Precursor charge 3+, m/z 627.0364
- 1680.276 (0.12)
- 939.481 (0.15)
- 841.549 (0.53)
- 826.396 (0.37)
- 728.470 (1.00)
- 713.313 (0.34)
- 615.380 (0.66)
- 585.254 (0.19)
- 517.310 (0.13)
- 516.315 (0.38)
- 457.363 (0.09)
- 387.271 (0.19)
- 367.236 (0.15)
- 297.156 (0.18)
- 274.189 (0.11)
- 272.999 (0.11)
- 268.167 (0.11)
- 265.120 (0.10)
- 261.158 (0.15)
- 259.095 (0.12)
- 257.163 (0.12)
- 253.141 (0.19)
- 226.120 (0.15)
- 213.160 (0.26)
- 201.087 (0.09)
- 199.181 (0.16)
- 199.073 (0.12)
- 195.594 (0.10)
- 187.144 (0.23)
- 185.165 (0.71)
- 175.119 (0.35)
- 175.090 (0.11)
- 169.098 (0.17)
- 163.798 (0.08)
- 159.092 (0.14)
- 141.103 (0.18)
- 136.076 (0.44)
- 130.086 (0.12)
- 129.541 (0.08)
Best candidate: VIPAASEEQLLLVELVR [near certain, 99%]
Mass error: +2.5 ppm
Intensity explained: 55%
Cleavages seen: 8 of 16
Order not fixed by the main ion series: V1-I2, P3-L10
Assigned peaks:
internal-PA-CO 141.103
internal-PA 169.098
y1 175.119
a2 185.165
b2 213.160
y2-NH3 257.163
internal-EE 259.095
y2 274.189
y3 387.271
y4 516.315
internal-PAASEE 585.254
y5 615.380
y6 728.470
y7 841.549

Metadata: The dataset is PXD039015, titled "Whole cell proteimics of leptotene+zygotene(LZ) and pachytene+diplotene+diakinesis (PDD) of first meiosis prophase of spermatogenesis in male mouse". In terms of species, the sample is from Mus musculus. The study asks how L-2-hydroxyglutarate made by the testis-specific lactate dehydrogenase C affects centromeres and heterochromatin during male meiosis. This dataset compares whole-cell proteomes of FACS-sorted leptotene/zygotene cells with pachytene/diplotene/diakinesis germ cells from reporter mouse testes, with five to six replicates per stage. The protease here was trypsin. Instrument used: Q Exactive Plus. Fragmentation used: HCD.